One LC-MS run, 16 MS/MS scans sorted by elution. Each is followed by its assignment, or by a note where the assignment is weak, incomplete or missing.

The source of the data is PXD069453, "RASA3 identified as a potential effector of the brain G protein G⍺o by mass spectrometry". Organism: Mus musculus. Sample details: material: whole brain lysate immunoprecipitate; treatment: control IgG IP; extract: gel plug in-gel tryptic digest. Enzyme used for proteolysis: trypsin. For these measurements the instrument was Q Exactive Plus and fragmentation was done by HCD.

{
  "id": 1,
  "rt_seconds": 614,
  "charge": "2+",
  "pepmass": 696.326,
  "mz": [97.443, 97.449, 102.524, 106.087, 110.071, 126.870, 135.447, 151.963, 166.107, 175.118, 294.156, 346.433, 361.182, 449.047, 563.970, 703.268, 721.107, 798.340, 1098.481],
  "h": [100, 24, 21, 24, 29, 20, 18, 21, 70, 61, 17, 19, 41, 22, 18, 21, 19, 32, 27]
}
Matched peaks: 175.118 -> y1 +R | 361.182 -> y3 +AD | 798.340 -> y7 | 1098.481 -> y10 +GDK | 294.156 -> b3 +VGH | 110.071 -> imm H
What it could be:
#1 VGHGDKNHADADR	90%
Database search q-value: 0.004
Stretches of unproven order: V1-H3, G4-K6, N7-D10, A11-D12

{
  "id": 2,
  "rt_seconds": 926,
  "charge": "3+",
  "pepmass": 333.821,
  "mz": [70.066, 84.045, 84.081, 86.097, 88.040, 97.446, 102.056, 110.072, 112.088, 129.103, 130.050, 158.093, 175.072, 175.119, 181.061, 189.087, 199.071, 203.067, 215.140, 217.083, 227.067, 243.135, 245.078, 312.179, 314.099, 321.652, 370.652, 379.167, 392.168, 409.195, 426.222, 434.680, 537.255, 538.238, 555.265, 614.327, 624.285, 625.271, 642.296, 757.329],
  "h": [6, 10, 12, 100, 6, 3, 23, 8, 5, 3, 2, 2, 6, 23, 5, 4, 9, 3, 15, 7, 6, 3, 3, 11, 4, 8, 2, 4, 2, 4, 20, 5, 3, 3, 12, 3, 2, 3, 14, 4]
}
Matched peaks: 175.119 -> y1 +R | 312.179 -> y2 +H | 426.222 -> y3 +N | 555.265 -> y4 +E | 642.296 -> y5 +S | 321.652 -> y5^2 | 757.329 -> y6 +D | 379.167 -> y6^2 | 243.135 -> b2 +LE | 158.093 -> y1-NH3 | 409.195 -> y3-NH3 | 537.255 -> y4-H2O | 538.238 -> y4-NH3 | 624.285 -> y5-H2O | 625.271 -> y5-NH3 | 370.652 -> y6-NH3^2 | 434.680 -> y7-H2O^2 | 215.140 -> a2 | 175.072 -> DS-CO internal | 189.087 -> SE-CO internal | 199.071 -> SE-H2O internal | 203.067 -> DS internal | 217.083 -> SE internal | 227.067 -> ED-H2O internal | 245.078 -> ED internal | 84.045 -> imm E-H2O | 86.097 -> imm L/I | 88.040 -> imm D | 102.056 -> imm E | 110.072 -> imm H | 112.088 -> imm R-NH3
What it could be:
#1 LEDSENHR	99%
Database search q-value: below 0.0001
Species: Mus musculus
Stretches of unproven order: L1-E2

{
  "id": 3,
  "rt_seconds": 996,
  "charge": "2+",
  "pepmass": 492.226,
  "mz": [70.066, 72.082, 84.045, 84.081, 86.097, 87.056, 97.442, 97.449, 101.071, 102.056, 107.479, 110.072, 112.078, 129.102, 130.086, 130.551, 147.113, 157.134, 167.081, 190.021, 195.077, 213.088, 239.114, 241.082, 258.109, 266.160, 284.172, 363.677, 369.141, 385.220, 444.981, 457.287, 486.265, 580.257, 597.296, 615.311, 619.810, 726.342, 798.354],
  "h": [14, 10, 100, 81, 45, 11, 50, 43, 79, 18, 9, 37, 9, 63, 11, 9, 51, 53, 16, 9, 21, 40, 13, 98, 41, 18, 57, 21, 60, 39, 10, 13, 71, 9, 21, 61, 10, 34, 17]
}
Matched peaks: 147.113 -> y1 +K | 284.172 -> y2 +H | 385.220 -> y3 +T | 486.265 -> y4 +T | 615.311 -> y5 +E | 241.082 -> b2 +[Gln->pyro-Glu]-QE | 369.141 -> b3 +Q | 129.102 -> y1-H2O | 130.086 -> y1-NH3 | 266.160 -> y2-H2O | 597.296 -> y5-H2O | 726.342 -> y6-NH3 | 363.677 -> y6-NH3^2 | 84.045 -> a1 | 213.088 -> a2 | 239.114 -> TH internal | 258.109 -> EQ internal | 84.081 -> imm K-NH3 | 101.071 -> imm Q | 102.056 -> imm E | 110.072 -> imm H
What it could be:
#1 [Gln->pyro-Glu]-QEQETTHK	99%
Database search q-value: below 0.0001
Species: Mus musculus
Stretches of unproven order: Q1-E2

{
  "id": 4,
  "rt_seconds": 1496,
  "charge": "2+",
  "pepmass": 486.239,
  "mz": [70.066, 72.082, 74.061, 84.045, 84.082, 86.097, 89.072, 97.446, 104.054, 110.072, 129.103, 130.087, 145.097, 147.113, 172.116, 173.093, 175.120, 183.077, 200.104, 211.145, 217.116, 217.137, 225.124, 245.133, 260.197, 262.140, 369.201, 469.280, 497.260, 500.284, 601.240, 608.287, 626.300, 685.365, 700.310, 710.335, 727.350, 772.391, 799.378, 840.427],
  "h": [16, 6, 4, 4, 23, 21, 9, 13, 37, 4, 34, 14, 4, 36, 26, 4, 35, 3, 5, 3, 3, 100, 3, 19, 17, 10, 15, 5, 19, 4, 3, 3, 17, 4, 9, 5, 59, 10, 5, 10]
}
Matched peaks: 175.120 -> y1 +R | 369.201 -> y3 +GH | 497.260 -> y4 +Q | 626.300 -> y5 +E | 727.350 -> y6 +T | 245.133 -> b2 +ML | 608.287 -> y5-H2O | 217.137 -> a2 | 74.061 -> imm T | 84.045 -> imm E-H2O | 86.097 -> imm L/I | 104.054 -> imm M | 110.072 -> imm H
What it could be:
#1 MLTEQGHR	99%
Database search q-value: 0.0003
Species: Mus musculus
Stretches of unproven order: M1-L2, G6-H7

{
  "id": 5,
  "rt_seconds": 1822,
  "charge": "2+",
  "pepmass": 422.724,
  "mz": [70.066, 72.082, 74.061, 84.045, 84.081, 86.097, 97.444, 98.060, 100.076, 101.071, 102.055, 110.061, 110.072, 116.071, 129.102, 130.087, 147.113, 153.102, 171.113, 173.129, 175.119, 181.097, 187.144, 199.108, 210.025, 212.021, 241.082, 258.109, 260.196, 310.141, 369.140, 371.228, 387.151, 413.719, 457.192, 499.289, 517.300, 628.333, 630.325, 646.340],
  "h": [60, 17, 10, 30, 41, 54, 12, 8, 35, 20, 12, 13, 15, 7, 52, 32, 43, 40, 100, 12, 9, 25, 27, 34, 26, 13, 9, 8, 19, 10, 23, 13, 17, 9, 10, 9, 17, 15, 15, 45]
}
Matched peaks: 147.113 -> y1 +K | 260.196 -> y2 +L | 457.192 -> b4 | 129.102 -> y1-H2O | 130.087 -> y1-NH3 | 371.228 -> y4-NH3 | 241.082 -> b2-H2O | 102.055 -> a1 | 413.719 -> prec-H2O^2 | 70.066 -> imm P | 74.061 -> imm T | 84.045 -> imm E-H2O | 84.081 -> imm K-NH3 | 86.097 -> imm L/I
What it could be:
#1 EETPGALK	90%
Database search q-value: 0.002
Species: Mus musculus
Stretches of unproven order: E1-P4, G5-A6

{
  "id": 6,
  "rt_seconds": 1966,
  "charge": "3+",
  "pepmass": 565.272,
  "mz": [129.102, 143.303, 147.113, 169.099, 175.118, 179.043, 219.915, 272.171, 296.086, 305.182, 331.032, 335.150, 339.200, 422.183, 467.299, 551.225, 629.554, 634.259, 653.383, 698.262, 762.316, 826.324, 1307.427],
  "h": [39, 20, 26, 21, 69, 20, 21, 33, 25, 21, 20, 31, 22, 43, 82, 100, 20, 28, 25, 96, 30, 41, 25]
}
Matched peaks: 175.118 -> y1 +R | 335.150 -> y2 +C[Carbamidomethyl] | 422.183 -> y3 +S | 551.225 -> y4 +E | 698.262 -> y5 +M[Oxidation] | 826.324 -> y6 +Q | 467.299 -> b5 | 634.259 -> y5-CH4SO | 169.099 -> PA internal
What it could be:
#1 KPAVAVSSQQM[Oxidation]ESC[Carbamidomethyl]R	99%
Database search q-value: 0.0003
Species: Mus musculus
Stretches of unproven order: K1-A5, V6-Q9

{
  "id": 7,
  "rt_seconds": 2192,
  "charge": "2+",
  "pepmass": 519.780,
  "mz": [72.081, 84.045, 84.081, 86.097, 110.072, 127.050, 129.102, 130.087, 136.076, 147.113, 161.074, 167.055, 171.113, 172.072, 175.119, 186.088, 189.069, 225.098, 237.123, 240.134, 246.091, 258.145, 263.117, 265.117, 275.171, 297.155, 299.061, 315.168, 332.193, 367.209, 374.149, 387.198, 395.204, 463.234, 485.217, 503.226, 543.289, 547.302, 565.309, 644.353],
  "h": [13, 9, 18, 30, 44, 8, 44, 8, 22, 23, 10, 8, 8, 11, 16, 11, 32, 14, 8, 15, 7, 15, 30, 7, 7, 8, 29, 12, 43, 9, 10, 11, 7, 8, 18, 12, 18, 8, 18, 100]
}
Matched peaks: 175.119 -> y1 +R | 547.302 -> y4 +VLC[Carbamidomethyl] | 644.353 -> y5 +P | 171.113 -> b2 +VA | 258.145 -> b3 +S | 395.204 -> b4 +H | 240.134 -> b3-H2O | 367.209 -> a4 | 72.081 -> imm V | 86.097 -> imm L/I | 110.072 -> imm H
What it could be:
#1 VASHPVLC[Carbamidomethyl]R	99%
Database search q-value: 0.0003
Stretches of unproven order: V1-A2, V6-C8

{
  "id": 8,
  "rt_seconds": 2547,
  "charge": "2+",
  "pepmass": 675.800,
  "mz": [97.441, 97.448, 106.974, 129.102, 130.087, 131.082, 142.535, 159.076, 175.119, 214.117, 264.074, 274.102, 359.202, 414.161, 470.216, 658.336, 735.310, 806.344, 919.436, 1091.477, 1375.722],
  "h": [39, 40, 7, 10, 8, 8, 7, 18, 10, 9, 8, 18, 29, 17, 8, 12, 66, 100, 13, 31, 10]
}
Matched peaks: 175.119 -> y1 +R | 359.202 -> y3 +SP | 735.310 -> y6 +TC[Carbamidomethyl]D | 806.344 -> y7 +A | 919.436 -> y8 +I | 1091.477 -> y10 +GD | 159.076 -> b2 +TG | 414.161 -> b5-H2O | 131.082 -> a2 | 274.102 -> TGD internal
What it could be:
#1 TGTGDIATC[Carbamidomethyl]DSPR	99%
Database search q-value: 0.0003
Species: Mus musculus
Stretches of unproven order: T1-G2, G4-D5, T8-D10, S11-P12

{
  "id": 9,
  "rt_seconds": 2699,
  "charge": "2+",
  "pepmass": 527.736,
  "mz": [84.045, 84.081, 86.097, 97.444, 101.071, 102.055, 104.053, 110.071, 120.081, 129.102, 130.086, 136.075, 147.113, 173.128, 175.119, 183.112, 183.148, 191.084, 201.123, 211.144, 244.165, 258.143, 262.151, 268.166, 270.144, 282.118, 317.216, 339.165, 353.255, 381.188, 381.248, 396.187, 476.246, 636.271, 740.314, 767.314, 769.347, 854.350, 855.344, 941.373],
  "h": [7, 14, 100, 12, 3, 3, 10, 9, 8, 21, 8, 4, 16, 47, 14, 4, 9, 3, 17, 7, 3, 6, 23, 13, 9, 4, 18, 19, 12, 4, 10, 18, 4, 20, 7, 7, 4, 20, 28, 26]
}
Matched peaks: 175.119 -> y1 +R | 262.151 -> y2 +S | 476.246 -> y4 +VD | 636.271 -> y5 +C[Carbamidomethyl] | 767.314 -> y6 +M | 854.350 -> y7 +S | 941.373 -> y8 +S | 201.123 -> b2 +IS | 183.112 -> b2-H2O | 270.144 -> b3-H2O | 173.128 -> a2 | 86.097 -> imm L/I | 104.053 -> imm M
What it could be:
#1 ISSMC[Carbamidomethyl]VDSR	99%
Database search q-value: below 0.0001
Species: Mus musculus
Stretches of unproven order: V6-D7

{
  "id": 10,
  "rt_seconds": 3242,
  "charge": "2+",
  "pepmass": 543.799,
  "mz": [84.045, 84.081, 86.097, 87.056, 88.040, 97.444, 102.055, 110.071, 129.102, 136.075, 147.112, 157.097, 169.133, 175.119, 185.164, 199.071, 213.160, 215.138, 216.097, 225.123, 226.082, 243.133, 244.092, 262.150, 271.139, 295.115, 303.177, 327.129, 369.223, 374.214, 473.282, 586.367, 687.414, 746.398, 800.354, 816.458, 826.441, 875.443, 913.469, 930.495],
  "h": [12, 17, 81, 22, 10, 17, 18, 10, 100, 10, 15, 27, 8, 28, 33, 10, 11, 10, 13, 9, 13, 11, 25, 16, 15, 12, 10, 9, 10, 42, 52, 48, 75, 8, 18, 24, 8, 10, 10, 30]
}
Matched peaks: 175.119 -> y1 +R | 303.177 -> y2 +Q | 374.214 -> y3 +A | 473.282 -> y4 +V | 586.367 -> y5 +L | 687.414 -> y6 +T | 816.458 -> y7 +E | 930.495 -> y8 +N | 157.097 -> b2 +GV | 271.139 -> b3 +N | 913.469 -> y8-NH3 | 129.102 -> a2 | 185.164 -> LV-CO internal | 213.160 -> LV internal | 215.138 -> TL internal | 216.097 -> NE-CO internal | 226.082 -> NE-H2O internal | 244.092 -> NE internal | 84.045 -> imm E-H2O | 86.097 -> imm L/I | 87.056 -> imm N | 102.055 -> imm E
What it could be:
#1 GVNETLVAQR	99%
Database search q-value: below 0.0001
Species: Mus musculus
Stretches of unproven order: G1-V2

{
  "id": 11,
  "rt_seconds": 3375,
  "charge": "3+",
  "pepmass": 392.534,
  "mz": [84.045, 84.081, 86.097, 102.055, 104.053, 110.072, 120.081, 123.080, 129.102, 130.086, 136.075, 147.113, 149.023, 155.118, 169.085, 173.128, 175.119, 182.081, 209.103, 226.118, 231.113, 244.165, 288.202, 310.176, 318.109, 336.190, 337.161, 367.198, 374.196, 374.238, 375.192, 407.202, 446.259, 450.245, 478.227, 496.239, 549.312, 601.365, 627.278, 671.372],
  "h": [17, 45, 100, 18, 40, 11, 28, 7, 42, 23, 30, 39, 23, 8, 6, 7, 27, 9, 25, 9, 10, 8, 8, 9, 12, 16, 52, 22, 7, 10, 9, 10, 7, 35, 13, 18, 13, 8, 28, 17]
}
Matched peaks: 147.113 -> y1 +K | 310.176 -> y2 +Y | 367.198 -> y3 +G | 496.239 -> y4 +E | 627.278 -> y5 +M | 209.103 -> b2 +AH | 337.161 -> b3 +Q | 169.085 -> b3^2 | 450.245 -> b4 +L | 549.312 -> b5 +V | 129.102 -> y1-H2O | 130.086 -> y1-NH3 | 478.227 -> y4-H2O | 318.109 -> MEG internal | 84.045 -> imm E-H2O | 84.081 -> imm K-NH3 | 86.097 -> imm L/I | 102.055 -> imm E | 104.053 -> imm M | 110.072 -> imm H | 136.075 -> imm Y
What it could be:
#1 AHQLVMEGYK	99%
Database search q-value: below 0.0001
Species: Mus musculus
Stretches of unproven order: A1-H2

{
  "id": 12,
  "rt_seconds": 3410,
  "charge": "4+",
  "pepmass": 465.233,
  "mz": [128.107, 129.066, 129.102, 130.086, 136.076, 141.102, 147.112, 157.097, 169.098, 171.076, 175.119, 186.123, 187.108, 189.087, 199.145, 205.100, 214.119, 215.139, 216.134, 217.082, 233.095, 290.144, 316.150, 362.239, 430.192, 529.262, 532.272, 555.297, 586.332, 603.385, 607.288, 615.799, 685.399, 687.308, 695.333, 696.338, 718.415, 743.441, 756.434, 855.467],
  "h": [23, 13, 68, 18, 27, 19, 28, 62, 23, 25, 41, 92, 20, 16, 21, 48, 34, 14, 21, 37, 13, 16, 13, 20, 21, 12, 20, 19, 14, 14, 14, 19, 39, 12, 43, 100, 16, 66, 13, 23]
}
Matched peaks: 147.112 -> y1 +K | 362.239 -> y3 +SK | 603.385 -> y6 +AGI | 718.415 -> y7 +D | 855.467 -> y8 +H | 615.799 -> y11^2 +NTC[Carbamidomethyl] | 214.119 -> b2 +NV | 430.192 -> b4 +TD | 529.262 -> b5 +V | 129.102 -> y1-H2O | 130.086 -> y1-NH3 | 607.288 -> y11-NH3^2 | 186.123 -> a2 | 316.150 -> VTD internal
What it could be:
#1 NVTDVVNTC[Carbamidomethyl]HDAGISKK	99%
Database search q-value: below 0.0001
Species: Mus musculus
Stretches of unproven order: N1-V2, T3-D4, N7-C9, A12-I14, S15-K16

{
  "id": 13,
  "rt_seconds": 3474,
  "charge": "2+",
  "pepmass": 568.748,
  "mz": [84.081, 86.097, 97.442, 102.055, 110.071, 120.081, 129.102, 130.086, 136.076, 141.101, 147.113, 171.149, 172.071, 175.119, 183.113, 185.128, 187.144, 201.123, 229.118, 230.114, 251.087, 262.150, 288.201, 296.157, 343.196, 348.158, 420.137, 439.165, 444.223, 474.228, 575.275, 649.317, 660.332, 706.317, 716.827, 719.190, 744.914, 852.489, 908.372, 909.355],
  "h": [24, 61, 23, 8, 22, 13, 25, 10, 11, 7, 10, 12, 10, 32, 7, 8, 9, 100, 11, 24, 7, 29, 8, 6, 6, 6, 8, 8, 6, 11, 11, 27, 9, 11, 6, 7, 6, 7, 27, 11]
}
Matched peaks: 175.119 -> y1 +R | 262.150 -> y2 +S | 474.228 -> y4 +PD | 575.275 -> y5 +T | 706.317 -> y6 +M | 908.372 -> y8 +SD | 229.118 -> b2 +DI | 201.123 -> a2 | 86.097 -> imm L/I
What it could be:
#1 DISDMTPDSR	99%
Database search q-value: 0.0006
Species: Mus musculus
Stretches of unproven order: D1-I2, S3-D4, P7-D8

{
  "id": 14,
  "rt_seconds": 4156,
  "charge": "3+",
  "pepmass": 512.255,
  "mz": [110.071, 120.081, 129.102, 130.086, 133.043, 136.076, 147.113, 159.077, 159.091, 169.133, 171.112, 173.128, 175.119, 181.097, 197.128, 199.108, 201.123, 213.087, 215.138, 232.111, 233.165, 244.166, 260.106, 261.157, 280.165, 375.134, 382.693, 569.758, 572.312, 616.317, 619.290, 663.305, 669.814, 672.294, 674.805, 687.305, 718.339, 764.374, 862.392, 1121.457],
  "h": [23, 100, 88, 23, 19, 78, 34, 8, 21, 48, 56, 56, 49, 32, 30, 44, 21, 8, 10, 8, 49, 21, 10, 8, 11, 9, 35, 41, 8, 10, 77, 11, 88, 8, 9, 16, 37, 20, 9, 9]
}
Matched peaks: 175.119 -> y1 +R | 764.374 -> y6 | 382.693 -> y6^2 | 569.758 -> y9^2 +C[Carbamidomethyl]VD | 619.290 -> y10^2 +V | 669.814 -> y11^2 +T | 718.339 -> y12^2 +P | 197.128 -> b2 +VP | 616.317 -> y5-NH3 | 280.165 -> b3-H2O | 169.133 -> a2 | 375.134 -> C[Carbamidomethyl]VD internal | 133.043 -> imm C(cam)
What it could be:
#1 VPTVC[Carbamidomethyl]VDMSTNRR	99%
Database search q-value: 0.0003
Species: Mus musculus
Stretches of unproven order: C5-D7, M8-R12

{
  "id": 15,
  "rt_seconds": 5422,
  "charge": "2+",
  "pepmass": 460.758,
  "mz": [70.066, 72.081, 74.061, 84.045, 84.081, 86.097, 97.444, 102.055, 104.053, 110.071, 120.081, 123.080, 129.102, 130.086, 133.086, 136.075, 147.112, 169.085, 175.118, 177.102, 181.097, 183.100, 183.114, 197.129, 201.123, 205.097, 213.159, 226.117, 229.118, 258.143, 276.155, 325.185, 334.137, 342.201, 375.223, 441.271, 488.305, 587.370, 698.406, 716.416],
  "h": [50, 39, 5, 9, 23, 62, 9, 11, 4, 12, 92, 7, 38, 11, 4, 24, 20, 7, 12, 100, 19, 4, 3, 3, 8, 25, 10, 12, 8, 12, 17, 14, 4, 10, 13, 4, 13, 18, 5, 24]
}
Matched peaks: 147.112 -> y1 +K | 276.155 -> y2 +E | 375.223 -> y3 +V | 488.305 -> y4 +L | 587.370 -> y5 +V | 716.416 -> y6 +E | 205.097 -> b2 +GF | 334.137 -> b3 +E | 129.102 -> y1-H2O | 130.086 -> y1-NH3 | 258.143 -> y2-H2O | 698.406 -> y6-H2O | 177.102 -> a2 | 201.123 -> EV-CO internal | 213.159 -> VL internal | 229.118 -> EV internal | 342.201 -> EVL internal | 441.271 -> EVLV internal | 72.081 -> imm V | 84.045 -> imm E-H2O | 84.081 -> imm K-NH3 | 86.097 -> imm L/I | 102.055 -> imm E | 120.081 -> imm F
What it could be:
#1 GFEVLVEK	99%
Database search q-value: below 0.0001
Stretches of unproven order: G1-F2

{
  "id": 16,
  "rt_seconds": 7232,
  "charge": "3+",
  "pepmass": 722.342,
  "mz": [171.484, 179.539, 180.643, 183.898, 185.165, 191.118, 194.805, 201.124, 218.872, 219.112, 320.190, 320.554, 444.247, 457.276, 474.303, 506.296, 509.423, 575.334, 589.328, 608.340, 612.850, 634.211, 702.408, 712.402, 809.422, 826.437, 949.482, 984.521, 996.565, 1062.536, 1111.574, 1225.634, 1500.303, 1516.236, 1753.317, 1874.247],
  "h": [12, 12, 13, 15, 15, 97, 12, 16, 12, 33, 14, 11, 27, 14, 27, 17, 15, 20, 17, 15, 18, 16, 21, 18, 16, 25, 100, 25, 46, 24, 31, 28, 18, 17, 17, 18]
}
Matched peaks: 474.303 -> y4 | 589.328 -> y5 +D | 702.408 -> y6 +L | 949.482 -> y8 +SC[Carbamidomethyl] | 457.276 -> y4-NH3
What it could be:
#1 NQPPC[Carbamidomethyl]SYQQISC[Carbamidomethyl]LDSVIR	60%